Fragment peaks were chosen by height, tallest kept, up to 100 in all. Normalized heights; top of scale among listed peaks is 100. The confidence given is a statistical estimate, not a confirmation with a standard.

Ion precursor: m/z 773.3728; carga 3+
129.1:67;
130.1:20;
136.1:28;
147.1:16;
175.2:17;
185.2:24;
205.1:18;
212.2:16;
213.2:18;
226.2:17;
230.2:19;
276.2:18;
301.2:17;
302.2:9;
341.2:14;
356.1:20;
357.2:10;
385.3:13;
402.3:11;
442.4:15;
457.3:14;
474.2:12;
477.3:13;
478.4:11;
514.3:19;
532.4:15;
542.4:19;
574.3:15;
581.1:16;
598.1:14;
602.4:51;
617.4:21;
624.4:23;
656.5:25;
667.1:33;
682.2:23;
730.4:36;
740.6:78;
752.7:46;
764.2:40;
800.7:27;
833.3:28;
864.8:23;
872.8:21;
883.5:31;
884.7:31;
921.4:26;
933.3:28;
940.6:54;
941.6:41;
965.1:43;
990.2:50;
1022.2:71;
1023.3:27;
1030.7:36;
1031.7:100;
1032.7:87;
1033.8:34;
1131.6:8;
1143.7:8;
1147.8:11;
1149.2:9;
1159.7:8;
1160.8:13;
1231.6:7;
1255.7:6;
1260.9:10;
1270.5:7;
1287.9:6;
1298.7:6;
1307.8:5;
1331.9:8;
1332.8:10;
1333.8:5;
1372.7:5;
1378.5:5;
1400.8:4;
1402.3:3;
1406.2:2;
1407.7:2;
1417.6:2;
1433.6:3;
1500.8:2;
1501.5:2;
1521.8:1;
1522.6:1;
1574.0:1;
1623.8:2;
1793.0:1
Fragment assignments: 1022.2 -> y20^2, 940.6 -> y10, 602.4 -> y6, 965.1 -> y19^2, 941.6 -> y10 iso1, 883.5 -> y9, 800.7 -> y16^2, 921.4 -> y18^2, 864.8 -> y17^2, 205.1 -> b2, 276.2 -> b3, 175.2 -> y1, 581.1 -> b11^2, 532.4 -> b10^2, 442.4 -> y9^2, 457.3 -> y4-NH3, 477.3 -> b5, 1160.8 -> b11, 474.2 -> y4, 1231.6 -> b12, 1255.7 -> y13, 1378.5 -> b13
Proposed peptide: M(+15.99)GANSLERMGPAM(+15.99)GPALGAGIER (confident, 99%)
Modified residues: oxidation on M1 and oxidation on M13; Precursor error: -0.5 ppm; Intensity explained: 29%; Backbone bonds with an ion: 14 of 22; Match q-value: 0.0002; Source protein: Heterogeneous nuclear ribonucleoprotein M (HNRNPM, P52272); Position in protein: 584-606; Organism: Homo sapiens; Observed mass: 2317.097 Da; Stretches of unproven order: M1-G2, R8-G10, P15-L17, G18-A19, G20-E22

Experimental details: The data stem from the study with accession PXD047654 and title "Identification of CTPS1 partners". organism=Homo sapiens. Sample conditions: strain: HEK293T; material: cells; extract: GFP-Trap immunoprecipitate, on-bead tryptic digest. Proteolytic enzyme: trypsin. Instrument: Orbitrap Fusion (fragmentation by HCD). Low-resolution MS/MS; allow 0.5 m/z on fragment masses.